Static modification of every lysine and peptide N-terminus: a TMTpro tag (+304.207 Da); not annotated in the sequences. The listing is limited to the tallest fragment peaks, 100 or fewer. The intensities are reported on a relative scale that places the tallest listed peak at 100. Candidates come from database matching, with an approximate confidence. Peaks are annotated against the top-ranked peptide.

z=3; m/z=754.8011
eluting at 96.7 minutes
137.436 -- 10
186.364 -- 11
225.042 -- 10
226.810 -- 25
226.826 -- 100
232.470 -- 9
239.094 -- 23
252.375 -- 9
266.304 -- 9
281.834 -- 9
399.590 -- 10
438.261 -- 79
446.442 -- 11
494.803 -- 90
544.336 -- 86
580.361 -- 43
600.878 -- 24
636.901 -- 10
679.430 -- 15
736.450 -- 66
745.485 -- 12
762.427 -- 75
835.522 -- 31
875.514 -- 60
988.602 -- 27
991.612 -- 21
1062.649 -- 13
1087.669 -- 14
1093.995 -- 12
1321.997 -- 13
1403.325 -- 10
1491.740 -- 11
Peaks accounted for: y2 +EK 580.361 | y3 +V 679.430 | y4 +G 736.450 | y5 +V 835.522 | y7 +GV 991.612 | y8 +A 1062.649 | b5 762.427 | b6 +I 875.514 | b7 +I 988.602 | b8 +V 1087.669
Top hit: ASLADIIVLAGVVGVEK (confidence 0.99)
Error: -1.8 ppm; Share of listed intensity explained: 38%; Backbone bonds with an ion: 10 of 16; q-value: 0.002; Precursor neutral mass: 2261.381 Da; Order taken from the database: A1-D5, G11-V12, E16-K17

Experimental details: Cleaved with trypsin. Measurements were performed with Orbitrap Fusion Lumos as the instrument.